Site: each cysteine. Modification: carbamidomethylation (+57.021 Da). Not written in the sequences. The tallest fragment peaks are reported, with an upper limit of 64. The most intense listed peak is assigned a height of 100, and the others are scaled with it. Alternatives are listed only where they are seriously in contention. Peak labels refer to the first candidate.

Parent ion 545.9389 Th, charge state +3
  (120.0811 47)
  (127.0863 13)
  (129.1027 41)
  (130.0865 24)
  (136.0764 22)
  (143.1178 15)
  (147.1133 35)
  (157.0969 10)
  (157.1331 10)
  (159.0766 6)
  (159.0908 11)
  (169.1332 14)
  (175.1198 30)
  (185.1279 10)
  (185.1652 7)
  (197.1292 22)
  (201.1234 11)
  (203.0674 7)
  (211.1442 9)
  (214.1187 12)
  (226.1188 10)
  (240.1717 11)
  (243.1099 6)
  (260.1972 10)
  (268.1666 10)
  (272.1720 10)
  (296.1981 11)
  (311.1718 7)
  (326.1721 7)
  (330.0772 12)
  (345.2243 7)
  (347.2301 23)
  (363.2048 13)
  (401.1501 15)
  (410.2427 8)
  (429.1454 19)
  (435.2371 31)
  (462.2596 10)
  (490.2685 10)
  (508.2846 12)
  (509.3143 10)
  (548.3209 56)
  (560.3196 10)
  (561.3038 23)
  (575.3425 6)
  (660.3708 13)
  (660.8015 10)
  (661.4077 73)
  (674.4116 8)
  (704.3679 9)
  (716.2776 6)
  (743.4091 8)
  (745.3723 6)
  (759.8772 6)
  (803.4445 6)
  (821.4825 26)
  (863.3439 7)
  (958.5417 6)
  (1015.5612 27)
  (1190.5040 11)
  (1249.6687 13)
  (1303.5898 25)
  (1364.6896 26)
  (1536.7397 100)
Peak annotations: 147.11 (y1), 260.20 (y2), 347.23 (y3), 462.26 (y4), 575.34 (y5), 674.41 (y6), 821.48 (y7), 958.54 (y8), 1015.56 (y9), 508.28 (y9++), 1249.67 (y11), 1364.69 (y12), 1536.74 (y14), 157.10 (b2), 130.09 (y1-NH3), 129.10 (a2), 120.08 (imm. F)
Candidate: VGDDSFGHFVLDSLK
Confidence: 99%
PTMs: none | Theoretical neutral mass: 1634.7940 Da | Mass error: +0.5 ppm | Share of listed intensity explained: 39% | Cleavages seen: 13 of 14

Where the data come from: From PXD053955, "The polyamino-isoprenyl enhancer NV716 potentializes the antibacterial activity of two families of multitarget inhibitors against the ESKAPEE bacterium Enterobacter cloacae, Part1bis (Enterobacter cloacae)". Organism of origin: Enterobacter cloacae. Sample conditions: strain: ATCC 23355; material: cell lysate; extract: streptavidin enrichment of click-labelled proteins. For digestion, trypsin was used. The instrument was Q Exactive Plus. Fragment peaks have been charge-reduced to 1+ wherever their charge could be determined.